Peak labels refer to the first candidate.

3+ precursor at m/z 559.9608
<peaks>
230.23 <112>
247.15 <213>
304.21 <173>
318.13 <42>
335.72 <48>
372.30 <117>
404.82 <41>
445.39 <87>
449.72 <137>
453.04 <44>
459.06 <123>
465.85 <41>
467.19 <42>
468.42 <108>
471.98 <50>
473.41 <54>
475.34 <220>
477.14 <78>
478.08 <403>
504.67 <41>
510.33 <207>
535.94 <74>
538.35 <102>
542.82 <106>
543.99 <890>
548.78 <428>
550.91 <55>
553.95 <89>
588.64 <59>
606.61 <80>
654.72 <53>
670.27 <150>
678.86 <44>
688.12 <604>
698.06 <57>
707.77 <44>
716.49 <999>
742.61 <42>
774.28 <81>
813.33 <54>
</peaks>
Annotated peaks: 247.15 y2; 304.21 y3; 467.19 y4; 468.42 b2; 670.27 b4; 335.72 b4 2+; 372.30 b6 3+; 606.61 b7 2+; 688.12 b8 2+; 459.06 b8 3+; 716.49 b9 2+; 478.08 b9 3+; 510.33 b10 3+; 548.78 b6-H2O 2+
Peptide call: [+229.1629]-THSDSK[+229.1629]PYGPM (98%)
Mods: a TMT 6/10/11-plex tag on the N-terminus and a TMT 6/10/11-plex tag on K6 | Molecular formula: C68[13C]8H118N16[15N]2O22S | Mass error: +0.5 ppm | Cleavages seen: 7 of 10 | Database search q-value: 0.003 | Protein match: Neutral alpha-glucosidase AB (GANAB, Q14697) | Species: Homo sapiens | Neutral mass: 1676.861 Da | Specificity: one end was not made by the enzyme | Residues whose order the peaks leave open: T1-H2, S3-D4, S5-K6

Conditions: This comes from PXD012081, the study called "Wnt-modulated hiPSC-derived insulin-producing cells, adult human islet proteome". Organism: Homo sapiens. The proteins underwent trypsin digestion. MS2 spectra: CID, acquired on Orbitrap Fusion. The fragment scans are low resolution (about ±0.5 m/z).